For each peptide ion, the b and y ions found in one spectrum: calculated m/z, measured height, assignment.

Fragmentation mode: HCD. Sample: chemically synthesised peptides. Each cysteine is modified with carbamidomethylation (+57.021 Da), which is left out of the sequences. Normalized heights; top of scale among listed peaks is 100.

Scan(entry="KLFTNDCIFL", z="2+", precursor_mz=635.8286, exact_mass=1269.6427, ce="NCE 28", peaks=[(1139.555, 16, "b9"), (992.487, 100, "b8"), (879.403, 43, "b7"), (719.372, 8, "b6"), (604.345, 2, "b5"), (570.281, 1, "b9²⁺"), (496.747, 2, "b8²⁺"), (490.302, 2, "b4"), (440.205, 6, "b7²⁺"), (389.255, 7, "b3"), (360.190, 3, "b6²⁺"), (279.170, 91, "y2"), (242.186, 3, "b2"), (132.102, 18, "y1")])

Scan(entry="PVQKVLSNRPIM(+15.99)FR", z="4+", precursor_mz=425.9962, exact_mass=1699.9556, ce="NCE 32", peaks=[(752.924, 4, "y12²⁺"), (690.395, 2, "b12²⁺"), (688.895, 28, "y11²⁺"), (679.360, 8, "y5"), (624.848, 37, "y10²⁺"), (575.313, 100, "y9²⁺"), (552.350, 6, "b5"), (535.308, 18, "y13³⁺"), (518.771, 100, "y8²⁺"), (502.285, 7, "y12³⁺"), (469.223, 2, "y3"), (459.599, 4, "y11³⁺"), (453.282, 15, "b4"), (418.234, 4, "y6²⁺"), (411.587, 2, "b11³⁺"), (383.878, 1, "y9³⁺"), (341.542, 1, "b9³⁺"), (340.183, 2, "y5²⁺"), (333.221, 4, "b6²⁺"), (325.187, 23, "b3"), (322.187, 5, "y2"), (276.679, 14, "b5²⁺"), (227.145, 2, "b4²⁺"), (197.128, 17, "b2"), (175.119, 21, "y1")])

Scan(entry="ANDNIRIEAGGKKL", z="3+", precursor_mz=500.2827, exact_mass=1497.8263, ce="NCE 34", peaks=[(1111.549, 2, "b11"), (926.469, 20, "b8"), (815.499, 7, "y8"), (797.426, 1, "b7"), (714.402, 56, "y13²⁺"), (702.414, 14, "y7"), (684.373, 9, "b13²⁺"), (657.380, 100, "y12²⁺"), (599.867, 47, "y11²⁺"), (573.372, 49, "y6"), (542.846, 37, "y10²⁺"), (528.241, 2, "b5"), (502.335, 31, "y5"), (499.257, 8, "b9²⁺"), (486.303, 50, "y9²⁺"), (445.313, 7, "y4"), (415.157, 4, "b4"), (408.253, 1, "y8²⁺"), (388.292, 9, "y3"), (351.711, 1, "y7²⁺"), (342.675, 4, "b6²⁺"), (301.114, 16, "b3"), (287.190, 20, "y6²⁺"), (260.197, 100, "y2"), (251.671, 13, "y5²⁺"), (223.160, 2, "y4²⁺"), (186.087, 61, "b2"), (132.102, 7, "y1")])

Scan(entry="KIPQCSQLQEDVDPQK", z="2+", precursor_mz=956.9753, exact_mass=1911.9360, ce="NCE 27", peaks=[(1671.764, 5, "y14"), (1541.726, 16, "b13"), (1446.653, 5, "y12"), (1426.699, 3, "b12"), (1327.631, 2, "b11"), (1286.622, 4, "y11"), (1212.604, 1, "b10"), (1071.532, 3, "y9"), (958.448, 4, "y8"), (955.503, 1, "b8"), (892.928, 7, "y15²⁺"), (836.386, 100, "y14²⁺"), (830.389, 3, "y7"), (701.346, 2, "y6"), (586.320, 6, "y5"), (487.251, 5, "y4"), (372.224, 49, "y3"), (242.186, 3, "b2"), (147.113, 2, "y1")])

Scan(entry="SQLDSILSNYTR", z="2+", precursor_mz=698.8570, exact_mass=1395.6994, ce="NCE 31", peaks=[(1181.616, 53, "y10"), (1068.532, 52, "y9"), (953.505, 40, "y8"), (866.473, 20, "y7"), (753.389, 63, "y6"), (644.325, 2, "b6"), (640.305, 46, "y5"), (553.273, 10, "y4"), (531.241, 5, "b5"), (444.209, 6, "b4"), (439.230, 5, "y3"), (329.182, 12, "b3"), (276.167, 5, "y2"), (216.098, 100, "b2"), (175.119, 7, "y1")])

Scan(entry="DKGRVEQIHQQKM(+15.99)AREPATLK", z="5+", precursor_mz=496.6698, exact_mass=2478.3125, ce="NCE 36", peaks=[(926.505, 5, "b8"), (813.421, 5, "b7"), (778.410, 3, "b20³⁺"), (777.414, 3, "y13²⁺"), (740.715, 13, "b19³⁺"), (708.885, 6, "y12²⁺"), (707.032, 20, "b18³⁺"), (685.363, 8, "b6"), (660.344, 10, "b11²⁺"), (651.002, 6, "b16³⁺"), (644.856, 7, "y11²⁺"), (642.007, 4, "y16³⁺"), (596.315, 11, "b10²⁺"), (580.826, 7, "y10²⁺"), (556.307, 14, "y14³⁺"), (555.955, 3, "b14³⁺"), (532.286, 29, "b9²⁺"), (529.334, 6, "y5"), (518.612, 10, "y13³⁺"), (516.779, 5, "y9²⁺"), (483.264, 5, "b12³⁺"), (472.926, 4, "y12³⁺"), (463.756, 10, "b8²⁺"), (457.252, 5, "b4"), (443.261, 6, "y8²⁺"), (440.565, 4, "b11³⁺"), (407.214, 10, "b7²⁺"), (397.879, 7, "b10³⁺"), (361.245, 4, "y3"), (355.193, 4, "b9³⁺"), (343.185, 4, "b6²⁺"), (278.664, 1, "b5²⁺"), (265.171, 2, "y5²⁺"), (260.197, 18, "y2"), (244.129, 7, "b2"), (229.130, 2, "b4²⁺"), (147.113, 100, "y1")])

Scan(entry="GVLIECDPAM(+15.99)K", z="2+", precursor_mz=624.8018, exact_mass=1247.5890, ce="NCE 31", peaks=[(1092.506, 12, "y9"), (979.422, 49, "y8"), (866.338, 97, "y7"), (787.365, 1, "b7"), (737.296, 42, "y6"), (577.265, 14, "y5"), (546.757, 4, "y9²⁺"), (512.308, 2, "b5"), (490.215, 7, "y8²⁺"), (462.238, 89, "y4"), (433.673, 3, "y7²⁺"), (383.265, 8, "b4"), (369.151, 3, "y6²⁺"), (365.185, 4, "y3"), (294.148, 12, "y2"), (270.181, 100, "b3"), (157.097, 33, "b2"), (147.113, 6, "y1")])

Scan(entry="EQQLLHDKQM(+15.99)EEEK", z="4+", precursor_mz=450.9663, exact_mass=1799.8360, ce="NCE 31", peaks=[(1052.456, 7, "y8"), (937.430, 5, "y7"), (809.335, 9, "y6"), (708.345, 5, "y11²⁺"), (681.276, 12, "y5"), (651.803, 29, "y10²⁺"), (595.261, 100, "y9²⁺"), (534.241, 14, "y4"), (526.732, 43, "y8²⁺"), (515.252, 5, "y12³⁺"), (472.566, 36, "y11³⁺"), (469.218, 11, "y7²⁺"), (434.871, 37, "y10³⁺"), (405.198, 8, "y3"), (397.177, 54, "y9³⁺"), (386.167, 2, "b3"), (276.155, 34, "y2"), (258.108, 3, "b2"), (147.113, 35, "y1")])

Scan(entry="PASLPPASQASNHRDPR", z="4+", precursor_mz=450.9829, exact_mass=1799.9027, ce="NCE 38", peaks=[(634.356, 1, "b7"), (619.803, 2, "y11²⁺"), (584.284, 2, "y10²⁺"), (476.739, 1, "y8²⁺"), (466.266, 17, "b5"), (369.213, 28, "b4"), (272.172, 100, "y2"), (256.129, 13, "b3"), (175.119, 23, "y1"), (169.097, 7, "b2")])

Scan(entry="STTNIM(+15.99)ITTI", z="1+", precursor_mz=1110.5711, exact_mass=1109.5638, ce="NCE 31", peaks=[(979.477, 5, "b9"), (878.429, 7, "b8"), (777.381, 37, "b7"), (707.401, 2, "y6"), (664.297, 97, "b6"), (594.317, 16, "y5"), (517.262, 100, "b5"), (447.281, 3, "y4"), (404.178, 60, "b4"), (334.197, 9, "y3"), (290.135, 3, "b3"), (189.087, 14, "b2"), (132.102, 2, "y1")])

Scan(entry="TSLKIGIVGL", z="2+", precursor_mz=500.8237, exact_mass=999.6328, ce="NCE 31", peaks=[(899.592, 7, "y9"), (869.545, 12, "b9"), (713.456, 42, "b7"), (699.476, 22, "y7"), (600.372, 14, "b6"), (571.381, 4, "y6"), (543.350, 8, "b5"), (458.297, 1, "y5"), (435.276, 1, "b9²⁺"), (430.266, 5, "b4"), (357.231, 2, "b7²⁺"), (302.171, 2, "b3"), (288.192, 18, "y3"), (189.123, 100, "y2"), (189.087, 20, "b2"), (132.102, 37, "y1")])

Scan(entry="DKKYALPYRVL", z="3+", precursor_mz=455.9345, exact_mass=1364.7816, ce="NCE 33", peaks=[(760.472, 2, "y6"), (719.409, 4, "b6"), (647.388, 100, "y5"), (606.325, 9, "b5"), (550.335, 27, "y4"), (535.287, 3, "b4"), (387.271, 7, "y3"), (380.739, 1, "y6²⁺"), (372.224, 3, "b3"), (360.208, 8, "b6²⁺"), (324.197, 94, "y5²⁺"), (303.666, 3, "b5²⁺"), (244.129, 4, "b2"), (132.102, 3, "y1")])